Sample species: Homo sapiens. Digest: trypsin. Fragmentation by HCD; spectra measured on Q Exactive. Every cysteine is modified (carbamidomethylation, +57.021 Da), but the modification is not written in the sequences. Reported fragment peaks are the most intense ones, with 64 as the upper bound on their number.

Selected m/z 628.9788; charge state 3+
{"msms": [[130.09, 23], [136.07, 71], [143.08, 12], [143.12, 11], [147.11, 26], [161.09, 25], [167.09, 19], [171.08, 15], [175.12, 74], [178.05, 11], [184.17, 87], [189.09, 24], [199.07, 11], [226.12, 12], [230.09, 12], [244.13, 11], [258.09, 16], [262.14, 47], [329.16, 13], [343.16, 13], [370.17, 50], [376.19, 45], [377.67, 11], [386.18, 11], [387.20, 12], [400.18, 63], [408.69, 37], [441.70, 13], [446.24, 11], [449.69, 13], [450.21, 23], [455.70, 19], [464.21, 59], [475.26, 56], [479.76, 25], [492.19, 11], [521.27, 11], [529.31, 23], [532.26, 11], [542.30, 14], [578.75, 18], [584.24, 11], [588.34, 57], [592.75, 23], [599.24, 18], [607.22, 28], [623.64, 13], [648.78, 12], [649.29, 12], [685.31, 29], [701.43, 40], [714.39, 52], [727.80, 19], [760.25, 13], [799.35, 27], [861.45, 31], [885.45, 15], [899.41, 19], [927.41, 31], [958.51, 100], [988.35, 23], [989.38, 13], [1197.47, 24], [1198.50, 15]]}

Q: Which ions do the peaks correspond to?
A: 175.12 [y1] | 376.19 [y4] | 475.26 [y5] | 588.34 [y6] | 701.43 [y7] | 861.45 [y8] | 958.51 [y9] | 479.76 [y9²⁺] | 685.31 [b6] | 343.16 [b6²⁺] | 799.35 [b7] | 400.18 [b7²⁺] | 927.41 [b8] | 464.21 [b8²⁺] | 592.75 [b10²⁺] | 649.29 [b11²⁺] | 455.70 [b8-NH3²⁺] | 584.24 [b10-NH3²⁺] | 899.41 [a8] | 226.12 [internal QP] | 230.09 [internal PC-CO] | 244.13 [internal VGS] | 258.09 [internal PC] | 136.07 [imm. Y]

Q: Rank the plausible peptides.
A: YGNRGHNQPCLLVGSGR (prob. 99%)

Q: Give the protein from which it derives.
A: Multifunctional protein CAD (CAD, P27708), residues 271 to 287.

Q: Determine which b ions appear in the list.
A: b6, b7, b8, b10 and b11.

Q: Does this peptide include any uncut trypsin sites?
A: missed=1; after R4.